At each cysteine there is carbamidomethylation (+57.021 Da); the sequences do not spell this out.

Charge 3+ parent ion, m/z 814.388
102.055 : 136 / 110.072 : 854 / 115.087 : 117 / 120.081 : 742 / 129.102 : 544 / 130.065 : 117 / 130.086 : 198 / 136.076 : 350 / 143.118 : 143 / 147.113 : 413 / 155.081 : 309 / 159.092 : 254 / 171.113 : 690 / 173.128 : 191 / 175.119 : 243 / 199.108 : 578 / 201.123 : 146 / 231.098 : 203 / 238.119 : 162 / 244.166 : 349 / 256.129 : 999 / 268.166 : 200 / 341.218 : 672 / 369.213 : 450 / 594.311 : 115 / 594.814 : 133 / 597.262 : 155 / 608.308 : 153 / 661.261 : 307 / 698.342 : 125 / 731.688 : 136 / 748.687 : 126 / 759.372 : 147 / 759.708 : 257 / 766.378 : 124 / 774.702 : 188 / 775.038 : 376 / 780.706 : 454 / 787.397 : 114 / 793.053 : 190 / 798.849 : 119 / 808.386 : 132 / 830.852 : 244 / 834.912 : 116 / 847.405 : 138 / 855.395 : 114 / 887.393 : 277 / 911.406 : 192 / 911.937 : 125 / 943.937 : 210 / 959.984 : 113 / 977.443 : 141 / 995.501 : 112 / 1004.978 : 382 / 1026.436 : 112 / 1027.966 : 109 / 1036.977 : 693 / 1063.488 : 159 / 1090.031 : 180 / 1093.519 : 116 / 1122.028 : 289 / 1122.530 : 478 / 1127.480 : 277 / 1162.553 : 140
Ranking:
1) TPGIWLLHCHVTDHIHAGM[Oxidation]ET - 99%
Molecular formula: C107H161N31O31S2 | Calculated monoisotopic mass: 2440.1416 Da | Backbone bonds with an ion: 12 of 20 | Neutral mass: 2440.142 Da | Order not shown by the fragments: H8-H10, H14-I15, H16-T21
Fragment matches: y1-H2O 102.055 | Imm-H 110.072 | internal PG 155.081 | Imm-W 159.092 | a2 171.113 | internal VT-CO 173.128 | b2 199.108 | internal VT 201.123 | y2-H2O 231.098 | b3-H2O 238.119 | b3 256.129 | internal PGI 268.166 | a4 341.218 | b4 369.213 | y6-CH4SO 597.262 | b10++ 608.308 | y6 661.261 | y20+++ 780.706 | parent-CH4SO+++ 793.053 | y14-CH4SO++ 798.849 | parent-H2O+++ 808.386 | y14++ 830.852 | y8-CH4SO 847.405 | y15-CH4SO++ 855.395 | y15++ 887.393 | y8 911.406 | y16-CH4SO++ 911.937 | y16++ 943.937 | y17-CH4SO++ 1004.978 | y9 1026.436 | y17-H2O++ 1027.966 | y17++ 1036.977 | y10-CH4SO 1063.488 | y19-CH4SO++ 1090.031 | y18++ 1093.519 | y19++ 1122.028 | y19++ 13C 1122.530 | y10 1127.480 | y11-CH4SO 1162.553

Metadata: Biological source: Homo sapiens. How were the ions fragmented? By HCD.